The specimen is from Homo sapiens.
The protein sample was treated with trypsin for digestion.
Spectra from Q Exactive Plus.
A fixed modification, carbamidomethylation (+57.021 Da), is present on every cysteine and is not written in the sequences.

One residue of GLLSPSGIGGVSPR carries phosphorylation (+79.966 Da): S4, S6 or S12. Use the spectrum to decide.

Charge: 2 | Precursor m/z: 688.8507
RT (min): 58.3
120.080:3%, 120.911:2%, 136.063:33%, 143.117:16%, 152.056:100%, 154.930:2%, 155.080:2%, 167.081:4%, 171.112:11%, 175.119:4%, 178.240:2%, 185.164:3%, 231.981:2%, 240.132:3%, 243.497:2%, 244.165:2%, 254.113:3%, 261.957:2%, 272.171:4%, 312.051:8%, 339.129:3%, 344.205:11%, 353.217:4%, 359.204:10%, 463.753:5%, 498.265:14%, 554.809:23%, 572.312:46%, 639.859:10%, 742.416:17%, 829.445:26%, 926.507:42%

Placement on S4 fits y10++ at 463.753, y9 at 829.445 and y10 at 926.507; placement on S6 does not. The site that agrees with y6 at 572.312, y9 at 829.445 and y10 at 926.507 is S4 and not S12. Site = S4; peptide = GLLS[Phospho]PSGIGGVSPR.

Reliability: 0.99
Ion assignments:
- 143.117: a2
- 171.112: b2
- 175.119: y1
- 272.171: y2
- 353.217: b4-H3PO4
- 359.204: y3
- 463.753: y10++
- 498.265: y5-NH3
- 554.809: y12-H3PO4++
- 572.312: y6
- 639.859: parent-H3PO4++
- 742.416: y8
- 829.445: y9
- 926.507: y10